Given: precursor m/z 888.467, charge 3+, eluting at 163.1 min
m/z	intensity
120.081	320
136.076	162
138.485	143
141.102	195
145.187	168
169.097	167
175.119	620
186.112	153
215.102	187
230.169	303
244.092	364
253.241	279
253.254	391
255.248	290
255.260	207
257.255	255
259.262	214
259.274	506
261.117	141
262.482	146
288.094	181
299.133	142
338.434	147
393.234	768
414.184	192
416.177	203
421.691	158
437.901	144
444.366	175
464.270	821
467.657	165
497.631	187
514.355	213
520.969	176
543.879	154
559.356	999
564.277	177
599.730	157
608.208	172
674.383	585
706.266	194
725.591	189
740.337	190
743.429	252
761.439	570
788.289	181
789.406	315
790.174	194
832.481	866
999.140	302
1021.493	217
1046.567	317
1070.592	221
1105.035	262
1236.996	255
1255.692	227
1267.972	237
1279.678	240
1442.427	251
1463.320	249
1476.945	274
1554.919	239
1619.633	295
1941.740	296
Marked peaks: 175.119 y1 | 559.356 y5 | 674.383 y6 | 789.406 y7 | 1070.592 y10 | 393.234 b1 | 464.270 b2 | 761.439 b5 | 832.481 b6 | 1046.567 b8 | 743.429 b5-H2O | 120.081 immonium F | 136.076 immonium Y | 230.169 intact tag
Plausible peptides:
#1 [+229.1629]-YAPISAVDQASFNPALN[+0.9840]N[+0.9840]AVTLR (confidence 90%)
PTMs: a TMT 6/10/11-plex tag on the N-terminus, deamidation on N17 and deamidation on N18
Chemical formula: C116[13C]4H188N29[15N]O38
Theoretical neutral mass: 2662.3805 Da
Explained intensity: 40%
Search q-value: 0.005
Source protein: Hemicentin (MGAL_10B047027, A0A8B6FU41)
Residues whose order the peaks leave open: P3-S5, V7-D8, Q9-N13, P14-L16, A19-L22

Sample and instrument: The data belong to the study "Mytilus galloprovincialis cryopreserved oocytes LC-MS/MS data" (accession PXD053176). Taxon: Mytilus galloprovincialis. Experimental condition: material: oocytes; multiplexed conditions: seawater control, DMSO 1.5 M, ethylene glycol 1.5 M, each cryoprotectant with flash freezing or monitored slow freezing; fraction: 4. Proteins were cut into peptides with trypsin. Instrument used: LTQ Orbitrap Elite.